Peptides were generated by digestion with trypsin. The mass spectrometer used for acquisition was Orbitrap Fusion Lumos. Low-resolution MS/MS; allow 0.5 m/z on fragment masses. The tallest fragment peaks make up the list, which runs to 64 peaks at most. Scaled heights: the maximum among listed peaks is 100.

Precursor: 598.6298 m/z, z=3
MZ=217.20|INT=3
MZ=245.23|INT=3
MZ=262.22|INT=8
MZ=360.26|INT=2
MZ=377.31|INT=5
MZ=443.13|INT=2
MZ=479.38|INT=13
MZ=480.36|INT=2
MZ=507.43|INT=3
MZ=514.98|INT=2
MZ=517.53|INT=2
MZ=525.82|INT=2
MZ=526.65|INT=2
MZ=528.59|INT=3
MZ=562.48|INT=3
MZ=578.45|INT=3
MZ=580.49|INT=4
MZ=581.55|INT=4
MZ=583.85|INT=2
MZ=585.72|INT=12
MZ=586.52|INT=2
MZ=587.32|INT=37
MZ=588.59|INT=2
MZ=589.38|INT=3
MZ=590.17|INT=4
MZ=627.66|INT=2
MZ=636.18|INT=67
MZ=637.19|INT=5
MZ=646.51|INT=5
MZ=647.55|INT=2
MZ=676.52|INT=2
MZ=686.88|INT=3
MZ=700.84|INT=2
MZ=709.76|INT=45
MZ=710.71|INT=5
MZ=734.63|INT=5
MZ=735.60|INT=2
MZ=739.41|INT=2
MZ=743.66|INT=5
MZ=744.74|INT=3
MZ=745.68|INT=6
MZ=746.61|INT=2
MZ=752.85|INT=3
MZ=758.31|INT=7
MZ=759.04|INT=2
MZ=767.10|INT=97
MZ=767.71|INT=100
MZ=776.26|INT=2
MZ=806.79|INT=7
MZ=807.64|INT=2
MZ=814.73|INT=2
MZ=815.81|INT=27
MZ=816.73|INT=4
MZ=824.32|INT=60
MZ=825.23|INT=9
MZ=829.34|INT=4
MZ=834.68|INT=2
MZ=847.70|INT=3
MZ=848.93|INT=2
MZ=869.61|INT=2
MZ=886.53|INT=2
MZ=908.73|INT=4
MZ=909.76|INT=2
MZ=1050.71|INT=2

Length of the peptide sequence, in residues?
14 amino acid residues.

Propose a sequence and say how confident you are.
FNDFTNFYVEELKK (prob. 99%)

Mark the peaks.
767.10: y12^2, 636.18: y10^2, 824.32: y13^2, 709.76: y11^2, 815.81: b13-18^2 or y13-17^2, 585.72: y9^2, 262.22: b2, 745.68: y6, 377.31: b3, 646.51: y5, 908.73: y7, 245.23: b2-17, 528.59: y8^2, 746.61: y6+i, 909.76: y7+i, 647.55: y5+i, 886.53: b7, 739.41: b6

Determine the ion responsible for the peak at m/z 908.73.
You are looking at y7 at m/z 908.73, which corresponds to the last 7 residues (YVEELKK), charge 1+.